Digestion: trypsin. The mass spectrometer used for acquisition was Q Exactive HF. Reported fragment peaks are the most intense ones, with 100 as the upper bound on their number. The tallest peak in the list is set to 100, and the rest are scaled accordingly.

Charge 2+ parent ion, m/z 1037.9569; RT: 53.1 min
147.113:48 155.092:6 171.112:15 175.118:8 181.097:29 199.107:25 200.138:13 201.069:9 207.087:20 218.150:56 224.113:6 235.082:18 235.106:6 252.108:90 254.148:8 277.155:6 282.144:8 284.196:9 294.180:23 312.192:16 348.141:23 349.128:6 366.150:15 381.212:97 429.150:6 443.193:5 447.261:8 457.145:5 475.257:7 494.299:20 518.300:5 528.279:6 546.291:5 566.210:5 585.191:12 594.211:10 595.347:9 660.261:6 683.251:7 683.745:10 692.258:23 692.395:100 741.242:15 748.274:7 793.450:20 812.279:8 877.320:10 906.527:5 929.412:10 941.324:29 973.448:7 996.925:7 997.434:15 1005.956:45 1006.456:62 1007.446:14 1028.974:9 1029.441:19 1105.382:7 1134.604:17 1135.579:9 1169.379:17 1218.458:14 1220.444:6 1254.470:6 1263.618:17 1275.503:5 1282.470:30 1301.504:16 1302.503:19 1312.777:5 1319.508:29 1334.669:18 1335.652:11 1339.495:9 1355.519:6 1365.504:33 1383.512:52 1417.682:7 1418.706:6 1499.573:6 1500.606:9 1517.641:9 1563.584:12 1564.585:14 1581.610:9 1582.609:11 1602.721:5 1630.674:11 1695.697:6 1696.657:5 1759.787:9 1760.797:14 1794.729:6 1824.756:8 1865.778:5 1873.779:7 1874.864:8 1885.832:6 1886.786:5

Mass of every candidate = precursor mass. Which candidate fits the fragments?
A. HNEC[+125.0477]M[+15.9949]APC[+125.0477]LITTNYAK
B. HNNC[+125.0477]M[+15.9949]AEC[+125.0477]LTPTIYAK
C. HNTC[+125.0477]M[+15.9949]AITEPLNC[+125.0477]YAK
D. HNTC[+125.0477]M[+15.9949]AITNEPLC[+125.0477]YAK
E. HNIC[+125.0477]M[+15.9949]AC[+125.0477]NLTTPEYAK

The answer is B. Per candidate, the matched b and y ions number 4 for A, 22 for B, 4 for C, 4 for D and 4 for E.

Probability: 99%
Annotated peaks:
y1	147.113
int(TP-CO)	171.112
int(TP-H2O)	181.097
int(TP)	199.107
y2-H2O	200.138
y2	218.150
a2	224.113
b2-NH3	235.082
int(YA)	235.106
b2	252.108
int(IY)	277.155
int(LTP-H2O)	294.180
int(LTP)	312.192
b3-H2O	348.141
b3-NH3	349.128
b3	366.150
y3	381.212
int(C[+125.0477]LT)	443.193
int(PTIY)	475.257
y4	494.299
int(PTIYA)	546.291
a4	566.210
b8++	585.191
b4	594.211
y5	595.347
b10-H2O++	683.251
b10-NH3++	683.745
b10++	692.258
y6	692.395
b5	741.242
y7	793.450
b6	812.279
b7-CH4SO	877.320
y8	906.527
b7	941.324
prec-CH4SO++	1005.956
prec-CH4SO++ iso1	1006.456
prec-NH3++	1029.441
b8-CH4SO	1105.382
b8	1169.379
b9-CH4SO	1218.458
a9	1254.470
y10	1263.618
b9	1282.470
b10-CH4SO	1319.508
y11	1334.669
a10	1355.519
b10-H2O	1365.504
b10	1383.512
b12-H2O	1563.584
b12-NH3	1564.585
b12	1581.610
b12 iso1	1582.609